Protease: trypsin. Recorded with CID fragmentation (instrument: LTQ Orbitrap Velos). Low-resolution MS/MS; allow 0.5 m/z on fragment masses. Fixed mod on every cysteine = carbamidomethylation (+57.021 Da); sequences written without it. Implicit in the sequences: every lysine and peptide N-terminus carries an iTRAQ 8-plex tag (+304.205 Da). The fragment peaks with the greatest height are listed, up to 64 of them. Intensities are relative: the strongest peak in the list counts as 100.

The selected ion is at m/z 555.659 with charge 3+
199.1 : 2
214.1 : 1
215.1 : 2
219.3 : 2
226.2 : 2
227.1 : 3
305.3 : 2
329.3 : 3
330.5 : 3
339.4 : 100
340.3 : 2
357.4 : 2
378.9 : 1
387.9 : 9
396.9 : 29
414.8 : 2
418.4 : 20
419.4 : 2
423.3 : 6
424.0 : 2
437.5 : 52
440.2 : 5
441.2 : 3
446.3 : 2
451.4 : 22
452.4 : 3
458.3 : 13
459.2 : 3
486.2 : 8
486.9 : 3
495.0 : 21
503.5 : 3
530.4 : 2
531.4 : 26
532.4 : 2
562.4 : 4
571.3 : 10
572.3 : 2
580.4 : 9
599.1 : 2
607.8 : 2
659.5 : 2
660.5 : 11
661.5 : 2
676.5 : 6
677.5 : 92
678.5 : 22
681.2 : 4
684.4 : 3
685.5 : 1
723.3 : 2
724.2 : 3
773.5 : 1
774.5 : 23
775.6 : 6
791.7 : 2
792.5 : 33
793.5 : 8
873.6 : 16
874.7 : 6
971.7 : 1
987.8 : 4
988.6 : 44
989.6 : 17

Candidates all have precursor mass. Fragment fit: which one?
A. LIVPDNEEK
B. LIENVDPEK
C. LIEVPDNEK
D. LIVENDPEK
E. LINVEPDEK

Answer: B

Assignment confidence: 0.99
Peak assignments:
339.4: y3²⁺
387.9: b4²⁺ or y4-H2O²⁺
396.9: y4²⁺
418.4: b1
419.4: b1+i
437.5: b5²⁺
451.4: y1
452.4: y1+i
495.0: b6²⁺
531.4: b2
532.4: b2+i
562.4: y2-H2O
580.4: y2
659.5: y3-H2O
660.5: b3
661.5: b3+i
677.5: y3
678.5: y3+i
774.5: b4
775.6: b4+i
792.5: y4
793.5: y4+i
873.6: b5
874.7: b5+i
988.6: b6
989.6: b6+i